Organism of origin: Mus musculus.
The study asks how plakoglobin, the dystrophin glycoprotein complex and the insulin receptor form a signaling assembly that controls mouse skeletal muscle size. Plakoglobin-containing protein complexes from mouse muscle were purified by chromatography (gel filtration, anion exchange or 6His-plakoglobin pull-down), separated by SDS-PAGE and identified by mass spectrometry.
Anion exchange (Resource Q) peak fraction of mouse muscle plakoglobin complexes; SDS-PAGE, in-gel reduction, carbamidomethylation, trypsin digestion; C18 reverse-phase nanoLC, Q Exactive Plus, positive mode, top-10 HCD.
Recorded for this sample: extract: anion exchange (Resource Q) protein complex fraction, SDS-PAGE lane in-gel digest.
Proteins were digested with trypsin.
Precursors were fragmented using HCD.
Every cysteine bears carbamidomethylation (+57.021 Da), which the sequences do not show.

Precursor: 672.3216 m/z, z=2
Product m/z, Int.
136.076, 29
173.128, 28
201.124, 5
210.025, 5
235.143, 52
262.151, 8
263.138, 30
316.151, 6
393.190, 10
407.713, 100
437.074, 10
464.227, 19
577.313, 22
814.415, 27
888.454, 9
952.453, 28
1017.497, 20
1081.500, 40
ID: VYEDM(+15.99)ILAMSR
Certainty: almost certain, 99%
Mods: oxidation on M5
Error: +1.9 ppm
Backbone bonds with an ion: 6 of 10
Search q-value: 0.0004
Source protein: Myomesin 2 (Myom2, Q14BI5)
Protein positions: 1219-1229
Taxon: Mus musculus
Order not shown by the fragments: V1-Y2, D4-I6, S10-R11
Assignments:
* 262.15 = y2
* 393.19 = y3
* 464.23 = y4
* 577.31 = y5
* 952.45 = y8
* 1081.50 = y9
* 263.14 = b2
* 888.45 = y8-64
* 1017.50 = y9-64
* 235.14 = a2
* 136.08 = immonium Y